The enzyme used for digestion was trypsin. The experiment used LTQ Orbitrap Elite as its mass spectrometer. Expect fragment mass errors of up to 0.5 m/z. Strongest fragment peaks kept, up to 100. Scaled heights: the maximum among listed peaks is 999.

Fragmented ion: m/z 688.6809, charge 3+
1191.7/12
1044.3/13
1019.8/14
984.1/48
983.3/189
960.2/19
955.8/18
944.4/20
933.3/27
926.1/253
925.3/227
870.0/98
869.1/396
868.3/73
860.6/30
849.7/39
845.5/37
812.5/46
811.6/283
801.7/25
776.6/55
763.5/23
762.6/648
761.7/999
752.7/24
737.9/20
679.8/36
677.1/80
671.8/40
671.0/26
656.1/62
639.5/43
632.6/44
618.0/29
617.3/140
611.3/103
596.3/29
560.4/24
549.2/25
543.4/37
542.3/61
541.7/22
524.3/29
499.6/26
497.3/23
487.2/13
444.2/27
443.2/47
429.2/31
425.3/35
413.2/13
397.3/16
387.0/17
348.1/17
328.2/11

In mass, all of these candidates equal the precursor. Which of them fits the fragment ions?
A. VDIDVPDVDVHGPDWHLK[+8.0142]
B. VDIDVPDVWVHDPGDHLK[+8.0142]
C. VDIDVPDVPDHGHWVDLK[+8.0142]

A fits best. Count the b and y ions that match: 15 for A, 12 for B and 11 for C.

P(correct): 99%
Peak assignments: y13++ (761.7); y15++ (869.1); y14++ (811.6); y16++ (925.3); y17++ (983.3); y16+++ (617.3); a6 (611.3); b5 (542.3); b4 (443.2); b6 (639.5); b13++ (679.8); b4-H2O (425.3); y7 (860.6); b5-H2O (524.3); b3 (328.2)